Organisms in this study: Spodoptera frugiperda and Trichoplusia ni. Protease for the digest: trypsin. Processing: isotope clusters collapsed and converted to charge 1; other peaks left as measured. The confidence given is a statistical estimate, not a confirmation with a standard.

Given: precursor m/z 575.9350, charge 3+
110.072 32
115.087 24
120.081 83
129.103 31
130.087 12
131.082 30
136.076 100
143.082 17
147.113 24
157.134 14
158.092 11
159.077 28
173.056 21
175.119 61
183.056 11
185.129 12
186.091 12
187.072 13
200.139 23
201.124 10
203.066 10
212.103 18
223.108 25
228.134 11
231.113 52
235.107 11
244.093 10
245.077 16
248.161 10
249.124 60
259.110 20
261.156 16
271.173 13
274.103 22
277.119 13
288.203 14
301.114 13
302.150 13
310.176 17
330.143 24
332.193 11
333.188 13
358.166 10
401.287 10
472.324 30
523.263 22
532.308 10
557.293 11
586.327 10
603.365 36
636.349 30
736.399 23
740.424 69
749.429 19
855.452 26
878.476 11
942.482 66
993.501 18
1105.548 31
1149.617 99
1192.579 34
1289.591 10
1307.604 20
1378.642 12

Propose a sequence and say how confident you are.
EFAADSYSDHMALLR, confident

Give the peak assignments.
mz,ion
110.072,immonium H
115.087,int AA-CO
120.081,immonium F
136.076,immonium Y
143.082,int AA
157.134,int AL-CO
158.092,y1-NH3
159.077,int AD-CO
175.119,y1
185.129,int AL
187.072,int AD
203.066,int DS
249.124,a2
259.110,b2-H2O
271.173,y2-NH3
274.103,int ADS
277.119,b2
288.203,y2
330.143,b3-H2O
401.287,y3
472.324,y4
603.365,y5
740.424,y6
855.452,y7
942.482,y8
1105.548,y9
1192.579,y10
1289.591,y11-H2O
1307.604,y11
1378.642,y12

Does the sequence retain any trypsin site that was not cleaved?
None.

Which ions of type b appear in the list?
b2.

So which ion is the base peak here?
Assignment for m/z 136.076: immonium Y, i.e. the immonium ion of tyrosine.

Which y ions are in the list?
y1, y2, y3, y4, y5, y6, y7, y8, y9, y10, y11 and y12.